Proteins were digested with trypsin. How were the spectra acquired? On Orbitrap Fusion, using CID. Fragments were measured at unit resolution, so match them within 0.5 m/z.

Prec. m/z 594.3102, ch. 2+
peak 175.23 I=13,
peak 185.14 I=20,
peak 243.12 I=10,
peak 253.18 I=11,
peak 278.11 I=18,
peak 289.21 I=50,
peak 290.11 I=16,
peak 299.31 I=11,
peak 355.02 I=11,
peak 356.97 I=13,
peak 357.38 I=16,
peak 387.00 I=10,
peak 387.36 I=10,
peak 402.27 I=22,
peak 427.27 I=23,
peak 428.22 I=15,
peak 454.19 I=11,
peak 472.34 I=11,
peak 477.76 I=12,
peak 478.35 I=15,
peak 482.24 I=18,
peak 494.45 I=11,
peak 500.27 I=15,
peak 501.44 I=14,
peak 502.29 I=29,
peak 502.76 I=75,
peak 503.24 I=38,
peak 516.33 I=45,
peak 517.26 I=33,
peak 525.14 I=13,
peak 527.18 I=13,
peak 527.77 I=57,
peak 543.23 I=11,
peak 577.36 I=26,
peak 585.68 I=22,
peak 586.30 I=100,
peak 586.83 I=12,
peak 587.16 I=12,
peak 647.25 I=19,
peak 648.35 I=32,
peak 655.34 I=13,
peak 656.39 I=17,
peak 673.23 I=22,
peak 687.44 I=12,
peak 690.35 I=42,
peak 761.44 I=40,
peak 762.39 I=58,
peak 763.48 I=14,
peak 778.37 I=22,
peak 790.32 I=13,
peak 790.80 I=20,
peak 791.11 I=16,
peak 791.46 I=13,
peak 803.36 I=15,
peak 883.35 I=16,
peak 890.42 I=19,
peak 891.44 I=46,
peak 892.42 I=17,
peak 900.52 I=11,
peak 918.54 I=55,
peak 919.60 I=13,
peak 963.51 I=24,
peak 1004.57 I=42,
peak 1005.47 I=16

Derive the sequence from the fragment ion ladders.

A neutral mass of 1186.606 Da follows from the precursor at m/z 594.3102 with charge 2+.

y series, C-terminal end first, starting from the mass of water plus a proton (19.018):
y1 175.23: +156.21 = R
y2 289.21: +113.98 = N
y3 402.27: +113.06 = L/I
y4 516.33: +114.06 = N
y5 647.25: +130.92 = M
y6 761.44: +114.19 = N
y7 890.42: +128.98 = E
The gap from the last y ion to the whole peptide (MH+) is 297.19, which corresponds to tentatively C(+57.02) + H, order unknown

b ions read from the N-terminal end; the starting point is a proton (1.007):
b2 185.14: +184.13 = tentatively A + L/I, or P + S, order unknown
b4 427.27: +242.13 = tentatively E + L/I, or K/Q + N, order unknown

The complement of y 890.42 lies 113.06 from b 185.14: L/I

Result: [gap 184.13]LENMNLNR, incomplete where a mass is shown. I and L are not distinguished.

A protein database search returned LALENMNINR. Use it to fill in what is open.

The gap of 184.13 is LA, calculated 184.121.
Whole peptide: calculated 1186.613 Da, measured 1186.606.

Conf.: high, 99%
Assignments:
* 175.23 = y1
* 289.21 = y2
* 402.27 = y3
* 516.33 = y4
* 647.25 = y5
* 761.44 = y6
* 890.42 = y7
* 502.29 = y8++
* 185.14 = b2
* 427.27 = b4
* 655.34 = b6-NH3
* 586.30 = p-NH3++